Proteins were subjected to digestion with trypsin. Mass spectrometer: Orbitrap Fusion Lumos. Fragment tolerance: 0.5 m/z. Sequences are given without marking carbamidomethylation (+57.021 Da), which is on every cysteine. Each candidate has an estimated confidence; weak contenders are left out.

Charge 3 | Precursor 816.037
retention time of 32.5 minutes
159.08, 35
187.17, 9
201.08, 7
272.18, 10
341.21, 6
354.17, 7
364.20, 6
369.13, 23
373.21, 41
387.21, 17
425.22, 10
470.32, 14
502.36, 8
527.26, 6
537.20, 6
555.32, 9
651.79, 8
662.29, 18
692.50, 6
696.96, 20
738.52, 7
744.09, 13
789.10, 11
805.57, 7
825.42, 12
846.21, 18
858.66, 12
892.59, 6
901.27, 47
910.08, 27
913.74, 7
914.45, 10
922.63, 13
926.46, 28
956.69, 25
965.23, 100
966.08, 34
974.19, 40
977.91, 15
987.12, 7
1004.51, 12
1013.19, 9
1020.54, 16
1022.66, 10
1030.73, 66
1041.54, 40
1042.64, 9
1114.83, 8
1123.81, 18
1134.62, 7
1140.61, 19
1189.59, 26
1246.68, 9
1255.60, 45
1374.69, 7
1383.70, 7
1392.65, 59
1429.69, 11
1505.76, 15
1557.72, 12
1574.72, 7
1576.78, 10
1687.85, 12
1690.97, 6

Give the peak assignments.
159.08 [imm. W]; 187.17 [y3^2]; 201.08 [b2]; 369.13 [b3-H2O]; 373.21 [y3]; 387.21 [b3]; 502.36 [y4]; 662.29 [y5]; 696.96 [y11^2]; 738.52 [b6-H2O]; 789.10 [y13^2]; 825.42 [y6]; 846.21 [y14^2]; 910.08 [y15^2]; 926.46 [y7]; 965.23 [y16-H2O^2]; 974.19 [y16^2]; 1030.73 [y17^2]; 1041.54 [y8]; 1042.64 [y8 13C]; 1123.81 [y18^2]; 1140.61 [y9]; 1255.60 [y10]; 1374.69 [y11-H2O]; 1392.65 [y11]; 1505.76 [y12]; 1576.78 [y13]; 1690.97 [y14]

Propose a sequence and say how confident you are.
EAWLQQNALHDVDTYCEPEK, almost certain, 99%

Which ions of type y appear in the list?
y3, y4, y5, y6, y7, y8, y9, y10, y11, y12, y13, y14, y15, y16, y17 and y18.